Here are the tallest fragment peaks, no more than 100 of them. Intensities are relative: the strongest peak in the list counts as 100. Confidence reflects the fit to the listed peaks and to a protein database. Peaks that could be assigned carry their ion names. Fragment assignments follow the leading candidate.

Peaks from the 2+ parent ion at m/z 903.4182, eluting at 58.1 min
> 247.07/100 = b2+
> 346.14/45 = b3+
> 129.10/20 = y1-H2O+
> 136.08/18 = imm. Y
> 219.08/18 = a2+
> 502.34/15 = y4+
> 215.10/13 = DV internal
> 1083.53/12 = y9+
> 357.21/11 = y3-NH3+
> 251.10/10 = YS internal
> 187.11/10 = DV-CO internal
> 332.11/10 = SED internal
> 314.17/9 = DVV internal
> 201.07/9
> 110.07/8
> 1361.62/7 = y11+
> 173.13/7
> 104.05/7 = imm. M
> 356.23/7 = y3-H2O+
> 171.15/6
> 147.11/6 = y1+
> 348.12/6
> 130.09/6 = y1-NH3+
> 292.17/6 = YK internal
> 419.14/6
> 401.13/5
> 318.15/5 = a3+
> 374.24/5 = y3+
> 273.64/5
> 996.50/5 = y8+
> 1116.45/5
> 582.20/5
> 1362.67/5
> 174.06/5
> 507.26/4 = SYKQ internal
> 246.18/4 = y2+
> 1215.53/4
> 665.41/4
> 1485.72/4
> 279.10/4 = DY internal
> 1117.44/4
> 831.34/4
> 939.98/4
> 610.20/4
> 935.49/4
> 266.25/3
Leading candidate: MDVVDYSEDSYKQVK
Certainty: high, 99%
Molecular formula: C78H120N18O29S
Calculated monoisotopic mass: 1804.8189 Da
Mass error: +1.6 ppm
Bonds covered: 9 of 14
Source protein: Elongation factor 1-alpha (tef1a2, D4GWR0)
Residues: 147-161
Order not fixed by the main ion series: M1-D2, D5-Y6, E8-Y11

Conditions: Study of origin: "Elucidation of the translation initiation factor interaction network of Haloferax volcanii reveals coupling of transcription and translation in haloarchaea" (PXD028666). Source species: Haloferax volcanii. Recorded for this sample: material: cytoplasmic extract, nickel affinity eluate; extract: His6-tag co-affinity isolation, tryptic digest. Proteins were digested with trypsin. The mass spectrometer used was LTQ Orbitrap Velos, with HCD as the fragmentation method.